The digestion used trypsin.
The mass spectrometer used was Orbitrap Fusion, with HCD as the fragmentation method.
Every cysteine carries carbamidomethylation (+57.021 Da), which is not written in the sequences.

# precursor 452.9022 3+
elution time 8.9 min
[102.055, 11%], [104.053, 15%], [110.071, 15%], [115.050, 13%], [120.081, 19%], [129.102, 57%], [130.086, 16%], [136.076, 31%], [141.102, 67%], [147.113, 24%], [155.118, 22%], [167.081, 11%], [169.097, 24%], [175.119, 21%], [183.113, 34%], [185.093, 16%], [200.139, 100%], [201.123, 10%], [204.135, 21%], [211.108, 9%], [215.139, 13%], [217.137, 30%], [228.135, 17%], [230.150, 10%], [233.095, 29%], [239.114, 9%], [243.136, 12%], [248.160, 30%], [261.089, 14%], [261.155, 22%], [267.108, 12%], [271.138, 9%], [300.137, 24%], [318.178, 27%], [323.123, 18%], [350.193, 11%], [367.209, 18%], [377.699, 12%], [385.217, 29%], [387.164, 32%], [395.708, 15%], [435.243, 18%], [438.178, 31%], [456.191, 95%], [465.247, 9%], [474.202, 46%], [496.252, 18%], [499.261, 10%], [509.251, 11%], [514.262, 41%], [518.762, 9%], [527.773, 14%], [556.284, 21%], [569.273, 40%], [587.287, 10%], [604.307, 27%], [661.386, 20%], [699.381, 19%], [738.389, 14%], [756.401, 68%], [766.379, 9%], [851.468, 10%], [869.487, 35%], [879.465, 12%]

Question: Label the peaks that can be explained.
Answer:
102.055,immonium E
104.053,immonium M
110.071,immonium H
129.102,y1-H2O
130.086,y1-NH3
147.113,y1
200.139,a2
211.108,b2-NH3
228.135,b2
230.150,y2-H2O
248.160,y2
367.209,y3-H2O
385.217,y3
435.243,y6²⁺
496.252,y4-H2O
509.251,int K(gg)EH
514.262,y4
556.284,y8-H2O²⁺
738.389,y5-H2O
756.401,y5
851.468,y6-H2O
869.487,y6

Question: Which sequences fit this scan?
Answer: NLEMIK(gg)EHTK
Confidence: 99%
Other possibilities: n/a

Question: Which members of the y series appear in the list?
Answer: y1, y2, y3, y4, y5 and y6.

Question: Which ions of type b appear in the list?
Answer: b2.

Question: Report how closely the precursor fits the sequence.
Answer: Taking 452.9029 as the calculated m/z, the error equals -1.4 ppm.